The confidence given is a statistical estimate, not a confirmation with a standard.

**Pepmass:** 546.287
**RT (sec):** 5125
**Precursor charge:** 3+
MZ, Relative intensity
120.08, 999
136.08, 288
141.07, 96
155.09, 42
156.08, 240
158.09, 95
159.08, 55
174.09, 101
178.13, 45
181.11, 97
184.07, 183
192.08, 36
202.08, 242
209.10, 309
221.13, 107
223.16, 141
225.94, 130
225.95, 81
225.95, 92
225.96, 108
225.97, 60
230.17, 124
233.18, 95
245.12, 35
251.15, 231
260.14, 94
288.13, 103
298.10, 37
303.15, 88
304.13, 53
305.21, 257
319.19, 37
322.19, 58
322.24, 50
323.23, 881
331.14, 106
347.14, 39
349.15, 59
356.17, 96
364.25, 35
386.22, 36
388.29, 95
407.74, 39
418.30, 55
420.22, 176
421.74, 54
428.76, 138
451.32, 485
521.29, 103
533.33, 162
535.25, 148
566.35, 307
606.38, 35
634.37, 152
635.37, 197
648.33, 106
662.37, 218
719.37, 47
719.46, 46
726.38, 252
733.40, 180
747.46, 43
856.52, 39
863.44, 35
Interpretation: (tmtpro)-LDEANAALDSASR
Posterior probability: 0.90
Alternatives: n/a
Mods: a TMTpro tag on the N-terminus
Monoisotopic mass: 1635.8389 Da
Neutral mass: 1635.839 Da
Stretches of unproven order: N5-A6, S10-R13
Fragment assignments: 420.22 -> y4+, 535.25 -> y5+ +D, 648.33 -> y6+ +L, 719.37 -> y7+ +A, 418.30 -> b1+ +(tmtpro)-L, 533.33 -> b2+ +D, 662.37 -> b3+ +E, 733.40 -> b4+ +A, 158.09 -> y1-NH3+, 245.12 -> y2-NH3+, 634.37 -> a3+, 305.21 -> cleaved tag

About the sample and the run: Derived from Rattus norvegicus. Recorded for this sample: material: whole brain. Digestion of the proteins employed trypsin. Instrument: Orbitrap Fusion (fragmentation by HCD).